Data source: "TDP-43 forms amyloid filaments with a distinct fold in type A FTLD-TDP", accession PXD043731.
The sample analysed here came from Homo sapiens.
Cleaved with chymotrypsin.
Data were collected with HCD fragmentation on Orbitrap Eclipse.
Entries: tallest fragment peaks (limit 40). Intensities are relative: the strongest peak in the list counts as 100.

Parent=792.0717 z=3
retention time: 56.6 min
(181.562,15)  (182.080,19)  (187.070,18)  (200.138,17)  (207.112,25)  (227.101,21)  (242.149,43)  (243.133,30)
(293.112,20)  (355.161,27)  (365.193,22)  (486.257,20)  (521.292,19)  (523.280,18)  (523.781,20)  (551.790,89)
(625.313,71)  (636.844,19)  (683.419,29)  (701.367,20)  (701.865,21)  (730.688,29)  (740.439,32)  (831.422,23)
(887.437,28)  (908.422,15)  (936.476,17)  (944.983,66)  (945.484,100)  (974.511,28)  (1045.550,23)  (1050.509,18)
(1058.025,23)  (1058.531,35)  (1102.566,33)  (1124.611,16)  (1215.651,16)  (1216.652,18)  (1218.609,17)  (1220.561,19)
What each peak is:
ion	m/z
b18++ isotope	945.484
b18++	944.983
y2-H2O	242.149
b20++ isotope	1058.531
b7	740.439
y2-NH3	243.133
b6	683.419
internal-PEQ	355.161
b16++	831.422
b20++	1058.025
internal-HLN	365.193
y4	486.257
b18-NH3++	936.476
b11	1124.611
Match: ALRQTLGPGTEQQGSHLNPEQL, good
Modified residues: none; Calculated monoisotopic mass: 2373.2037 Da; Precursor error: -4.4 ppm; Intensity explained: 42%; Bond coverage: 6 of 21; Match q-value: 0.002; Species: Homo sapiens